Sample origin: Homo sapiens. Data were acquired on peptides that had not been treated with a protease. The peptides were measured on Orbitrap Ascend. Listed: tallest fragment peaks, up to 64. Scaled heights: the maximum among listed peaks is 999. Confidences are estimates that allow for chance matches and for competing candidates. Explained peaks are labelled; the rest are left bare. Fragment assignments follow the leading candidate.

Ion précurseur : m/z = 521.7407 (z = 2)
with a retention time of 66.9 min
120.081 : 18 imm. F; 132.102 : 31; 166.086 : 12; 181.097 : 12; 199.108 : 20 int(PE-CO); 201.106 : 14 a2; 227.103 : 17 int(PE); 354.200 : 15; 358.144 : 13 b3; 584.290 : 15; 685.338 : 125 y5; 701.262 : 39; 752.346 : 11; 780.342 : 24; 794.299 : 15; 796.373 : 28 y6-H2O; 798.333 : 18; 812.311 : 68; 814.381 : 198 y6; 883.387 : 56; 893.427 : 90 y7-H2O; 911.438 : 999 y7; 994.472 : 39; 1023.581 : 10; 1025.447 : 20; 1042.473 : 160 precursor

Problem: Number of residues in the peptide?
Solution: Residues: 8.

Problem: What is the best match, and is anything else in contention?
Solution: MPEPKFMY
Conf.: 0.85
Not ruled out: MPEIFFQM [0.10]

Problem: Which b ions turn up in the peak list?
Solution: b3.

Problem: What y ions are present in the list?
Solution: y5, y6 and y7.

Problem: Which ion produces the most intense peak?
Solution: That's y7 at m/z 911.438, in other words the last 7 residues (PEPKFMY), charge 1+.